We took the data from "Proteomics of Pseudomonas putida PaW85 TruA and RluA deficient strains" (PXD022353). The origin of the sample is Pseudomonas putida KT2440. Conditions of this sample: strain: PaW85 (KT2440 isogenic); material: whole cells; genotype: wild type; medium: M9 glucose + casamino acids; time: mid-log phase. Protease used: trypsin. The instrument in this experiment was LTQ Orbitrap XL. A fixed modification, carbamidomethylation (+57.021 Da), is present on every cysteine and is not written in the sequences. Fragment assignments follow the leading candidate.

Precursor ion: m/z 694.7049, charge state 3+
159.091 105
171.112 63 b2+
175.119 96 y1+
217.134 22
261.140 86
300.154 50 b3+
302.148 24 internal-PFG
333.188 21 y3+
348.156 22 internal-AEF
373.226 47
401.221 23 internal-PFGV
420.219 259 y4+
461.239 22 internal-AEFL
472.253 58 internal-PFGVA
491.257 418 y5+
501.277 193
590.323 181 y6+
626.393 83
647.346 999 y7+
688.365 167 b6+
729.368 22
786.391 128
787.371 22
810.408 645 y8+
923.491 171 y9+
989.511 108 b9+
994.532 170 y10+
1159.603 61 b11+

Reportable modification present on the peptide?
No reportable modification.

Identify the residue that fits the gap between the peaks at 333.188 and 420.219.
Gap: 87.031 | Match: serine (S) | Residue mass: 87.032

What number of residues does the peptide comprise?
Residues: 20.

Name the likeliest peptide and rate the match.
VAEFLQPFGVALYGVASSAR (confidence 0.99)